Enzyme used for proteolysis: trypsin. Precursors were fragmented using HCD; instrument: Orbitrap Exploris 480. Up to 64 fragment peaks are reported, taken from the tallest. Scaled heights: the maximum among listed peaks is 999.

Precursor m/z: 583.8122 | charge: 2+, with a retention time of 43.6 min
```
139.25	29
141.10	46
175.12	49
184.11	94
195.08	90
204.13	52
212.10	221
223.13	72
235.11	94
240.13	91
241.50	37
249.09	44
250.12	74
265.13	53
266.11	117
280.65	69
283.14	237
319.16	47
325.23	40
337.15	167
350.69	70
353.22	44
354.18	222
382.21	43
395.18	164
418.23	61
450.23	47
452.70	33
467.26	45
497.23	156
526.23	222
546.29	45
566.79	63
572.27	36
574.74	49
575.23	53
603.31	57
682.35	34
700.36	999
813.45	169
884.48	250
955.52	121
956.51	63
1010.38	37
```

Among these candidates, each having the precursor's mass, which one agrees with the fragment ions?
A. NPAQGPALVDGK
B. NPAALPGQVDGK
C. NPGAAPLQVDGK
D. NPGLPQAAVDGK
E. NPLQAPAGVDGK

B

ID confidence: secure, 99%
Interpreted peaks: 204.13 = y2, 319.16 = y3, 418.23 = y4, 546.29 = y5, 603.31 = y6, 700.36 = y7, 350.69 = y7++, 813.45 = y8, 884.48 = y9, 955.52 = y10, 212.10 = b2, 283.14 = b3, 354.18 = b4, 467.26 = b5, 682.35 = y7-H2O, 195.08 = b2-NH3, 265.13 = b3-H2O, 266.11 = b3-NH3, 337.15 = b4-NH3, 450.23 = b5-NH3, 184.11 = a2, 240.13 = int. PAA, 353.22 = int. PAAL, 382.21 = int. PGQV, 497.23 = int. PGQVD